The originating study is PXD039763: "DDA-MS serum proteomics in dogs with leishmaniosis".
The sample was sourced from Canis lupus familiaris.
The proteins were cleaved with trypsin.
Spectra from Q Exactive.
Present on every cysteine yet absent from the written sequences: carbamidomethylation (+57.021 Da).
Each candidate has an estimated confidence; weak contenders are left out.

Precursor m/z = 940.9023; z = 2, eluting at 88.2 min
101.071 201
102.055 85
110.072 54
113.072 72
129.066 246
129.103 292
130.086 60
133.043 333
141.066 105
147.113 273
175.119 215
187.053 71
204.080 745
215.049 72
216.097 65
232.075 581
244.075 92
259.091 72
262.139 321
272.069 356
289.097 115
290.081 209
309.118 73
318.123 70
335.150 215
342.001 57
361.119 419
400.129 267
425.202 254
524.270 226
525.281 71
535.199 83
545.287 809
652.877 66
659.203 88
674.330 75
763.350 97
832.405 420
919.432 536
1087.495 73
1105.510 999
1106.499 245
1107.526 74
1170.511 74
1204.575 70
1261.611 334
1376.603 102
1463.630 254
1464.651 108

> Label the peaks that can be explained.
* 101.071 = imm. Q
* 102.055 = a1
* 133.043 = imm. C(cam)
* 175.119 = y1
* 216.097 = internal QS
* 272.069 = b2-H2O
* 289.097 = internal CQ
* 290.081 = b2
* 318.123 = y2-NH3
* 335.150 = y2
* 400.129 = b3-H2O
* 545.287 = y4
* 659.203 = b6-H2O
* 674.330 = y5
* 832.405 = y7
* 919.432 = y8
* 1087.495 = y9-H2O
* 1105.510 = y9
* 1204.575 = y10
* 1261.611 = y11

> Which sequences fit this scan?
ECQSDGVWSGTEPICR
Posterior probability: 0.99

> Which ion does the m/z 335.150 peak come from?
That peak, m/z 335.150, is y2: the last 2 residues (CR), charge 1+.